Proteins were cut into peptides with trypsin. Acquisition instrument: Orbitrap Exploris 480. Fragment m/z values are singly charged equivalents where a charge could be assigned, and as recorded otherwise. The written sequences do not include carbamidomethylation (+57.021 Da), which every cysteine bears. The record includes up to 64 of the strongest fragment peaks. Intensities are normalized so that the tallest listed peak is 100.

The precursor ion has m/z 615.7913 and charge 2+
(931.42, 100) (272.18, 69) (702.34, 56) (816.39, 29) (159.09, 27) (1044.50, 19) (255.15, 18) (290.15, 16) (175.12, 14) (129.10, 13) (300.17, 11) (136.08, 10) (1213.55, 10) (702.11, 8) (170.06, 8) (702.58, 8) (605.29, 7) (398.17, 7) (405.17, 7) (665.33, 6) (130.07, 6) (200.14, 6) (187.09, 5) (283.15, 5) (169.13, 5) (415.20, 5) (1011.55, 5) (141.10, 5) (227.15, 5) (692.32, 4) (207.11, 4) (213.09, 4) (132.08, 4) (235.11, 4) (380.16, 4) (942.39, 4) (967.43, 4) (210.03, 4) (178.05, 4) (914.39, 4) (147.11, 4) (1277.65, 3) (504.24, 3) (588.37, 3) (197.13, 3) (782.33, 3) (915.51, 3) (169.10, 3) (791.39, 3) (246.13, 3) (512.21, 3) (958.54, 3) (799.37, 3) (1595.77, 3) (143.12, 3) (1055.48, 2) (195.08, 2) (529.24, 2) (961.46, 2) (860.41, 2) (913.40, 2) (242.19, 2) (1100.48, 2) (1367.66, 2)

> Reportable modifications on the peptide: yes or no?
No, nothing to report.

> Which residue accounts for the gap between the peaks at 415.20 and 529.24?
The residue matching the gap of 114.04 is asparagine (N), residue mass 114.04.

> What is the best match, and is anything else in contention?
WIDNPTVDDR
P(correct): 0.99

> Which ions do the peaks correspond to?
{"175.12": "y1", "290.15": "y2", "405.17": "y3", "504.24": "y4", "605.29": "y5", "702.34": "y6", "816.39": "y7", "931.42": "y8", "1044.50": "y9", "300.17": "b2", "415.20": "b3", "529.24": "b4", "799.37": "y7-NH3", "913.40": "y8-H2O", "914.39": "y8-NH3", "512.21": "b4-NH3", "272.18": "a2", "159.09": "Imm-W"}

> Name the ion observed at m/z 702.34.
For m/z 702.34, the assignment is y6: the last 6 residues (PTVDDR), charge 1+.

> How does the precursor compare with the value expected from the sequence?
The calculated value is m/z 615.7911, and the resulting error is +0.3 ppm.